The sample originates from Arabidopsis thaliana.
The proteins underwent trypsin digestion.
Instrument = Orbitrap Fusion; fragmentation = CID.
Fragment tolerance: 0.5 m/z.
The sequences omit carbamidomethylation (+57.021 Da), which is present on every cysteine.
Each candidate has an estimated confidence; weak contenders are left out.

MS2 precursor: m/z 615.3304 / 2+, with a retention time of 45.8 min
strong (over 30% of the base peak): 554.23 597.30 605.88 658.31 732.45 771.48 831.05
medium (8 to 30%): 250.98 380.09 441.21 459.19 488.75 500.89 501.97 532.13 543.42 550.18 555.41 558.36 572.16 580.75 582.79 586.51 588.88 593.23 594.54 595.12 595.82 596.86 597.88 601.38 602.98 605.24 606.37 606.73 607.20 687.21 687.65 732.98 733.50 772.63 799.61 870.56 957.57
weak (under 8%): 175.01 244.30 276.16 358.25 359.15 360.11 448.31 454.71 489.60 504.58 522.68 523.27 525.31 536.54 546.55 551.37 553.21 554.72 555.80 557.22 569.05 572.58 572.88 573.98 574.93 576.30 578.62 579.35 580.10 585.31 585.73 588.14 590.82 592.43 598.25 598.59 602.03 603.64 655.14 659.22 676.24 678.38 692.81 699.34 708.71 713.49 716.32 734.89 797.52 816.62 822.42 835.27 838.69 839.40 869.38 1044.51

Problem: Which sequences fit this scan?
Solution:
#1 NASSVLDPLSAR 99%

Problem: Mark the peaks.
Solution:
441.21	b5-H2O
459.19	b5
525.31	y5-H2O
543.42	y5
554.23	b6-H2O
558.36	y11++
605.88	p-H2O++
658.31	y6
659.22	y6 iso1
771.48	y7
772.63	y7 iso1
870.56	y8
957.57	y9
1044.51	y10